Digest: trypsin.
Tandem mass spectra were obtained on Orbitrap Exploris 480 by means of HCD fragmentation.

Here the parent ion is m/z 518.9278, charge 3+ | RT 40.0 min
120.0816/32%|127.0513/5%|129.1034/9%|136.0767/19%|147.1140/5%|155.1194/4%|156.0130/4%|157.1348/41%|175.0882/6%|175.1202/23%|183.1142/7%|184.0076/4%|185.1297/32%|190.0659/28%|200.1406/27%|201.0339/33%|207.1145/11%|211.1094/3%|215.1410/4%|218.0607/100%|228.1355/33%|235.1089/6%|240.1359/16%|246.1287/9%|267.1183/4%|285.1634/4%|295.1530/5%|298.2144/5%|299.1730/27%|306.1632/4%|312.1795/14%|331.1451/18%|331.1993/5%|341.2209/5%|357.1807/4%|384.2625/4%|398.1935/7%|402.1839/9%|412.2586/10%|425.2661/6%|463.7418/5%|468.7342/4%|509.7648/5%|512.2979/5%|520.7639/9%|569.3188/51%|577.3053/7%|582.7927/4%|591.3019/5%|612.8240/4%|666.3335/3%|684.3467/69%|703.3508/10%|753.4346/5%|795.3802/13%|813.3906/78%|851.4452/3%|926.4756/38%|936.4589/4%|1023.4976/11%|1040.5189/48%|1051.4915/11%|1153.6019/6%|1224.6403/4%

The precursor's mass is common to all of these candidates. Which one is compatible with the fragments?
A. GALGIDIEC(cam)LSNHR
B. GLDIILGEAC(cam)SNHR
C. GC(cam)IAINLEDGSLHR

Best fit: C

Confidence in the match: confident, 99%
Assignments: 218.0607 = b2, 813.3906 = y7, 684.3467 = y6, 569.3188 = y5, 1040.5189 = y9, 157.1348 = internal IA-CO, 926.4756 = y8, 228.1355 = internal IN, 185.1297 = internal IA, 190.0659 = a2, 200.1406 = internal IN-CO, 299.1730 = internal AIN, 175.1202 = y1, 331.1451 = b3, 312.1795 = y2, 795.3802 = y7-H2O, 1023.4976 = y9-NH3, 412.2586 = internal IAIN, 402.1839 = b4, 520.7639 = y9^2, 577.3053 = y10^2, 398.1935 = y7-H2O^2, 1153.6019 = y10, 425.2661 = y3, 298.2144 = internal IAI, 295.1530 = y2-NH3, 463.7418 = y8^2, 512.2979 = y4, 341.2209 = internal INL, 357.1807 = internal NLE, 1224.6403 = y11, 285.1634 = y5^2, 612.8240 = y11^2, 666.3335 = y6-H2O